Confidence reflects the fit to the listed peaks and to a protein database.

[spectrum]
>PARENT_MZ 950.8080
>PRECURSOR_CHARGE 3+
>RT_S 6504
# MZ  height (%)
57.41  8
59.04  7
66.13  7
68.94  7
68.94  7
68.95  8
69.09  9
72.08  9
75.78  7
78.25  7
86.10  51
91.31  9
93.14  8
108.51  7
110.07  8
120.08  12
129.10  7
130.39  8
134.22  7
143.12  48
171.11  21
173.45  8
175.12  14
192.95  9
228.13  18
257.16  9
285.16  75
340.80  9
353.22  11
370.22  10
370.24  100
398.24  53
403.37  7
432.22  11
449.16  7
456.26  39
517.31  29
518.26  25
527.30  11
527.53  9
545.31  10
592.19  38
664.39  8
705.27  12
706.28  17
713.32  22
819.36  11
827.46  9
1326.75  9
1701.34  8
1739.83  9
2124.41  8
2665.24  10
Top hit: GIGGIFFDDLTTSSPVHAPPPGAPNTER 90%
Elemental formula: C127H192N34O41; Calculated monoisotopic mass: 2849.3984 Da; Bonds covered: 7 of 27; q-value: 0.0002; Species: Cryptococcus neoformans; Order taken from the database: G1-I2, F7-A18, P19-E27
Peak identities:
y1 175.12
y10 2+ 518.26
b2 171.11
b3 228.13
b4 285.16
b5 398.24
b6 545.31
b6-H2O 527.30
a2 143.12
a4 257.16
a5 370.24
a6 517.31
immonium V 72.08
immonium L/I 86.10
immonium H 110.07
immonium F 120.08

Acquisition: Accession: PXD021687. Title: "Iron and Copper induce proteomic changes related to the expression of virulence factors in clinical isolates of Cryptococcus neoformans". Sample origin: Cryptococcus neoformans VNI. The sample: strain: clinical isolate 2807 (VNI); material: cytoplasmic protein extract of yeast cells; medium: minimal medium. Digest: trypsin. The instrument was Q Exactive HF.